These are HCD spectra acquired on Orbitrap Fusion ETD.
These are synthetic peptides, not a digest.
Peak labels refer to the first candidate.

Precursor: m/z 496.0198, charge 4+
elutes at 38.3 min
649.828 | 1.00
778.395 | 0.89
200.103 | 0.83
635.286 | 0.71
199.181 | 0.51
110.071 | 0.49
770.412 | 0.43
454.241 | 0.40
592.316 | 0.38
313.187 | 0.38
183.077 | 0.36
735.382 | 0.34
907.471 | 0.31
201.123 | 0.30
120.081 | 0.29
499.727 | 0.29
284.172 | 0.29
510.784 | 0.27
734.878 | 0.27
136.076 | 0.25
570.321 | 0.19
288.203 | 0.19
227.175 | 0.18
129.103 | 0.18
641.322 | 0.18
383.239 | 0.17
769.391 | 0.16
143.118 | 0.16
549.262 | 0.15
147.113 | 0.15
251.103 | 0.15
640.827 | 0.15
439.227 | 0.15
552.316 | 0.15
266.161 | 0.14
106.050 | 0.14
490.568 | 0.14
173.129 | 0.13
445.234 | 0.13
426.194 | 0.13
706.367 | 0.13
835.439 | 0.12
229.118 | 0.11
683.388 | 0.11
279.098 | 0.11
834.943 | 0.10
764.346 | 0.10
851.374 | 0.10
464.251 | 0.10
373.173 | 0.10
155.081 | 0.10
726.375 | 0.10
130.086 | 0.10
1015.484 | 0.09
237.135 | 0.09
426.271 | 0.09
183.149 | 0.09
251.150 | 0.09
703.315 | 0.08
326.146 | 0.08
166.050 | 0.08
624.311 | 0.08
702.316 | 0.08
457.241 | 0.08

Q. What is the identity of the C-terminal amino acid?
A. K, that is, lysine.

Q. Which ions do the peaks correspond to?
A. 110.07: H immonium, 129.10: y1-H2O, 130.09: y1-NH3, 136.08: Y immonium, 147.11: y1, 173.13: internal LS-CO, 183.08: b2-NH3, 199.18: internal LL-CO, 200.10: b2, 201.12: internal LS, 227.18: internal LL, 229.12: internal LD, 237.14: internal VH, 251.10: internal DY-CO, 251.15: internal LH, 266.16: y2-H2O, 279.10: internal DY, 284.17: y2, 313.19: b3, 373.17: internal SGLD, 383.24: y3, 426.27: b4, 445.23: y8-H2O^2+, 454.24: y8^2+, 510.78: y9^2+, 552.32: b6-H2O, 570.32: b6, 592.32: y10^2+, 640.83: b12-H2O^2+, 641.32: b12-NH3^2+, 706.37: y12^2+, 726.38: y13-NH3^2+, 734.88: y13^2+, 735.38: y13^2+ 13C, 769.39: y14-H2O^2+, 770.41: y7, 778.40: y14^2+, 834.94: y15^2+, 835.44: y15^2+ 13C, 907.47: y8

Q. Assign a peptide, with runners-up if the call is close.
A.
1. AQLLSGLDYLHSNSVVHK | 99%

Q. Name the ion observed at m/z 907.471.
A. It is y8 at m/z 907.471: the last 8 residues (HSNSVVHK), charge 1+.

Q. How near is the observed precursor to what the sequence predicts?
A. Since the calculated m/z is 496.0180, the error works out to +3.6 ppm.